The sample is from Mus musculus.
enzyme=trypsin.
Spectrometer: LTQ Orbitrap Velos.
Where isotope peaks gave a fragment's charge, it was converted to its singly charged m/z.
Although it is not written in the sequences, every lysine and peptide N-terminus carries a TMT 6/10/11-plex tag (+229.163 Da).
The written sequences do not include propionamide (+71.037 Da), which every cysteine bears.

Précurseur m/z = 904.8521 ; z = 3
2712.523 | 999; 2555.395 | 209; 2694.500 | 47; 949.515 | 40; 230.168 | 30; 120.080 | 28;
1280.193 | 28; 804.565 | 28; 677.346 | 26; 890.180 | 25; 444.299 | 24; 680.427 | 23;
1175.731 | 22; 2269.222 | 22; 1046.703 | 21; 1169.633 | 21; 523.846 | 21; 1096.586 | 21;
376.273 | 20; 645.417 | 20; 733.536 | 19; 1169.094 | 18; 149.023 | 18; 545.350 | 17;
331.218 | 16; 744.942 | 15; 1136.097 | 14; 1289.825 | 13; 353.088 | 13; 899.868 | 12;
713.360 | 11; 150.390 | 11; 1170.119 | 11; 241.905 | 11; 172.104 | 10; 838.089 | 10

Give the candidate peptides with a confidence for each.
TITFEQFQEALEELAKK (0.99)

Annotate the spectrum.
120.080: imm F
230.168: tag ion
331.218: b1
376.273: y1
444.299: b2
523.846: y5++
545.350: b3
680.427: y8++
733.536: y2
744.942: y9++
804.565: y3
949.515: b6
1046.703: y5
1096.586: b7
1175.731: y6
2269.222: y15
2712.523: parent

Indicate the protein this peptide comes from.
Tubulin polymerization-promoting protein (Tppp, Q7TQD2), residues 109 to 125.

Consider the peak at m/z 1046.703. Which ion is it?
Ion: y5. m/z: 1046.703. Corresponds to the last 5 residues (ELAKK), charge 1+.

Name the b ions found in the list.
b1, b2, b3, b6 and b7.

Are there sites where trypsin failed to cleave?
Yes: after K16 (1 in all).